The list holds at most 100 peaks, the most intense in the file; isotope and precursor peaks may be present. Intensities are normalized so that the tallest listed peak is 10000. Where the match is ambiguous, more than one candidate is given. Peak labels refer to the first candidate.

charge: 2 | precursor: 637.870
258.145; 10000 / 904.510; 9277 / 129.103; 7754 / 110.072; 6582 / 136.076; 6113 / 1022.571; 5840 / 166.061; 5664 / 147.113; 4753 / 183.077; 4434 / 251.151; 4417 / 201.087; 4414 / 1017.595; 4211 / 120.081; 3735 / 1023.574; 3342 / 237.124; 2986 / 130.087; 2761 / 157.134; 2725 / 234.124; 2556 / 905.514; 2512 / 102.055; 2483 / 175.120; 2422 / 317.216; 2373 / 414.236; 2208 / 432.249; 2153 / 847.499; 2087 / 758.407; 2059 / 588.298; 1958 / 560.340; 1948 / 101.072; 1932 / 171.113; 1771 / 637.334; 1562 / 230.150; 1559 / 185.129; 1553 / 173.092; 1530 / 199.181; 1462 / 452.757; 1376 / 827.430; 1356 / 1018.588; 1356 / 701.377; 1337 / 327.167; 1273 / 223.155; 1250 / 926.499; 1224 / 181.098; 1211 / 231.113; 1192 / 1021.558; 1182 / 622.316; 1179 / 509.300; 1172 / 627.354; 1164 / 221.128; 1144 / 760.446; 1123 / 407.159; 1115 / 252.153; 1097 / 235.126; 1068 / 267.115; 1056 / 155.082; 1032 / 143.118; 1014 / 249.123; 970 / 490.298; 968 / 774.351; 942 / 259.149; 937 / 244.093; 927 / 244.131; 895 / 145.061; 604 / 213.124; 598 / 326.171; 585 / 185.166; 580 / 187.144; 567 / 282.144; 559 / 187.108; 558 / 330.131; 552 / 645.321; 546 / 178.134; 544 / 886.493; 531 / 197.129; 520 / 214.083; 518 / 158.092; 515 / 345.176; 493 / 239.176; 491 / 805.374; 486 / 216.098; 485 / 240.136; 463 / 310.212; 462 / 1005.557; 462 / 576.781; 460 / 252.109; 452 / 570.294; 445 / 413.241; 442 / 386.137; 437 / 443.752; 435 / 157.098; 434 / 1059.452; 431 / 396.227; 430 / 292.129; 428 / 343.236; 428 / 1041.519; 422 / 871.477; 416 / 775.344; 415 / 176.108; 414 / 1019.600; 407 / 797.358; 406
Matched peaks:
  147.113 y1
  317.216 y3
  432.249 y4
  560.340 y5
  904.510 y9
  452.757 y9++
  1017.595 y10
  509.300 y10++
  145.061 b2
  258.145 b3
  129.103 y1-H2O
  130.087 y1-NH3
  414.236 y4-H2O
  886.493 y9-H2O
  443.752 y9-H2O++
  240.136 b3-H2O
  413.241 b9-H2O++
  230.150 a3
  345.176 int. IGSS
  259.149 b3 13C
  905.514 y9 13C
Proposed peptide: SGIIGSSIKDGIK
Confidence: high, 99%
Molecular formula: C55H99N15O19
Explained intensity: 33%
Bonds covered: 7 of 12
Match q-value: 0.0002
Protein's organism: Neurospora crassa
Order taken from the database: S1-G2, G5-I8, G11-I12

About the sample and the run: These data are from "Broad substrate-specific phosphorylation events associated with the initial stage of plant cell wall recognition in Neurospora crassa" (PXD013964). The analysed material came from Neurospora crassa. Sample details: strain: FGSC 2489; genotype: wild type; medium: Vogel's salts, pre-grown on 2% sucrose; treatment: D-galacturonic acid + L-rhamnose; dose: 1 mM each; time: 2 minute. For digestion, trypsin was used. Acquired on Q Exactive.